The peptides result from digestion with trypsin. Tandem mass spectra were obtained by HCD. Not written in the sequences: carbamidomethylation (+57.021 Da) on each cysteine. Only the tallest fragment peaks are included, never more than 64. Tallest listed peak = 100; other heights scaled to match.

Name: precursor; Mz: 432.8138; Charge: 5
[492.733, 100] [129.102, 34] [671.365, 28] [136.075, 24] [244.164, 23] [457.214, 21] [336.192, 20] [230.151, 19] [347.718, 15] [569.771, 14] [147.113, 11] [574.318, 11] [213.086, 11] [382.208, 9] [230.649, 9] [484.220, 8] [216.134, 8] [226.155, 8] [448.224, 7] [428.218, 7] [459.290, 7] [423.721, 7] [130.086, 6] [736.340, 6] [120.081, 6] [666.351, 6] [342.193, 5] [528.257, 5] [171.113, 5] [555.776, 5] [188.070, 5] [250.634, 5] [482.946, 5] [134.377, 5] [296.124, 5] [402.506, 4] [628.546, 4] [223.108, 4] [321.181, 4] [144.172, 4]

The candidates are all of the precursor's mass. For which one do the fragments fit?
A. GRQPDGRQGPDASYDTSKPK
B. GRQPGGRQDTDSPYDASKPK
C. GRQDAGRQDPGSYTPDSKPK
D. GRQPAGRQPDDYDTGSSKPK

Best fit: C
Matched b and y ions stand at 6 for A, 5 for B, 12 for C and 5 for D.

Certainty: 0.99
Fragment matches: {"y1-18": 129.10, "y1-17": 130.09, "Y immonium": 136.08, "y1": 147.11, "int DP": 213.09, "int SK": 216.13, "y2-18": 226.16, "y4^2+": 230.15, "y2": 244.16, "y6^2+": 336.19, "b3": 342.19, "b4": 457.21, "y4": 459.29, "b9-17^2+": 484.22, "b9^2+": 492.73, "b5": 528.26, "b11^2+": 569.77, "y5": 574.32, "y6": 671.37, "b14-18^2+": 736.34}